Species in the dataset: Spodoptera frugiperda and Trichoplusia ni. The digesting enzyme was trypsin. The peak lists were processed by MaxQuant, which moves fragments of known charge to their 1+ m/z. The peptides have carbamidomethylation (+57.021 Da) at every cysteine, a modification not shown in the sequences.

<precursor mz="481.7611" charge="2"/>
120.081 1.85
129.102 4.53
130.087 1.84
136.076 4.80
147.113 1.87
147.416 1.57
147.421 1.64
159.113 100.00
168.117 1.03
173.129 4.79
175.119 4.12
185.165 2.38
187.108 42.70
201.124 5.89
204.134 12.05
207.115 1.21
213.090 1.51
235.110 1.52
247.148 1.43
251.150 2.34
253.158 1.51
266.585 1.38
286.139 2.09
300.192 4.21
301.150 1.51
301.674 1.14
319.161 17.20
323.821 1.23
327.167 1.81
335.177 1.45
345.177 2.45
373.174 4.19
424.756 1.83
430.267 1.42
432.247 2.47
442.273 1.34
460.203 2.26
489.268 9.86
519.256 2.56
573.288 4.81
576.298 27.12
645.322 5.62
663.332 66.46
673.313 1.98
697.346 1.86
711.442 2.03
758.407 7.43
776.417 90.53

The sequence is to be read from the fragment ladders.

Precursor m/z 481.7611 at 2+ works out to 961.508 Da neutral mass.

y series, read from the C-terminus, starting from water plus a proton (19.018):
y1 147.113: +128.095 = K
y2 204.134: +57.021 = G
y3 319.161: +115.027 = D
y4 432.247: +113.086 = L/I
y5 489.268: +57.021 = G
y6 576.298: +87.030 = S
y7 663.332: +87.034 = S
y8 776.417: +113.085 = L/I
From the end of the y ladder to the whole peptide (MH+): 186.10 = a gap, perhaps W, or S + V

Here is the b series, read from the N-terminus and starting from a proton (1.007):
b2 187.108: +186.101 = a gap, perhaps S + V
b3 300.192: +113.084 = L/I

Putting the steps together: [gap 186.101]LSSGLDGK. This is not a full sequence. Mass does not tell L from I, so L stands for either.

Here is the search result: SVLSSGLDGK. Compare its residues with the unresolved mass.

The gap of 186.101 is SV, calculated 186.100.
Its calculated mass is 961.508 Da, and the precursor gives 961.508.

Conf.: almost certain
Ion assignments: 147.113 -> y1, 204.134 -> y2, 319.161 -> y3, 432.247 -> y4, 489.268 -> y5, 576.298 -> y6, 663.332 -> y7, 776.417 -> y8, 187.108 -> b2, 300.192 -> b3, 129.102 -> y1-18, 130.087 -> y1-17, 301.150 -> y3-18, 645.322 -> y7-18, 758.407 -> y8-18, 159.113 -> a2, 173.129 -> int. LS-28, 201.124 -> int. LS, 286.139 -> int. GLD, 345.177 -> int. LSSG, 373.174 -> int. SGLD